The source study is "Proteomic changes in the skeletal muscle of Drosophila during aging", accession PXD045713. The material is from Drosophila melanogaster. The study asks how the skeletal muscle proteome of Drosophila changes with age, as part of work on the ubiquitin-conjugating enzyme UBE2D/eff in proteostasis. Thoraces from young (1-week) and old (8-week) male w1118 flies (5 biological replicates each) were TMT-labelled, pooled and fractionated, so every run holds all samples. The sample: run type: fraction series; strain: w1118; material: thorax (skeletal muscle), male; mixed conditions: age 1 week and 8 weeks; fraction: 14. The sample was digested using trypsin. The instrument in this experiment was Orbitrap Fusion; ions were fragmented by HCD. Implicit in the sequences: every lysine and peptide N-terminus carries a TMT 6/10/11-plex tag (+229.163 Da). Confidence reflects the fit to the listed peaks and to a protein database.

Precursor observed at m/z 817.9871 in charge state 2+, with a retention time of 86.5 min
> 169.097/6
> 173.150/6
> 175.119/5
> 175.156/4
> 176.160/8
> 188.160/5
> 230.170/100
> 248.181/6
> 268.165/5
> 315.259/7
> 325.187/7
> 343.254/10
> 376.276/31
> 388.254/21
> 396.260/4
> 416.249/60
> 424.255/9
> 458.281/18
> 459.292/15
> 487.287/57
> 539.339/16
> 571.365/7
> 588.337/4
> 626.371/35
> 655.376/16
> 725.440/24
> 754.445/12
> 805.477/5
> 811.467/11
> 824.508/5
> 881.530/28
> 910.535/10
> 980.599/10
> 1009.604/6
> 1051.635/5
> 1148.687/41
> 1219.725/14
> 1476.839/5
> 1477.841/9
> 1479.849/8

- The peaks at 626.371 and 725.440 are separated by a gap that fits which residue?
  Peak-to-peak difference 99.069; matches valine (V), residue mass 99.068.

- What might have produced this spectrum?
  WAPAVGVVSYK - 99%

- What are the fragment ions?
  y1	376.276
y2	539.339
y3	626.371
y4	725.440
y5	824.508
y6	881.530
y7	980.599
y8	1051.635
y9	1148.687
y10	1219.725
b1	416.249
b2	487.287
b4	655.376
b5	754.445
b6	811.467
b7	910.535
b8	1009.604
a1	388.254
a2	459.292
internal-AP	169.097
internal-PAV	268.165
internal-PAVG	325.187
internal-PAVGV	424.255
tag ion	230.170

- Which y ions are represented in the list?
  y1, y2, y3, y4, y5, y6, y7, y8, y9 and y10.

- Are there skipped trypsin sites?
  No missed sites.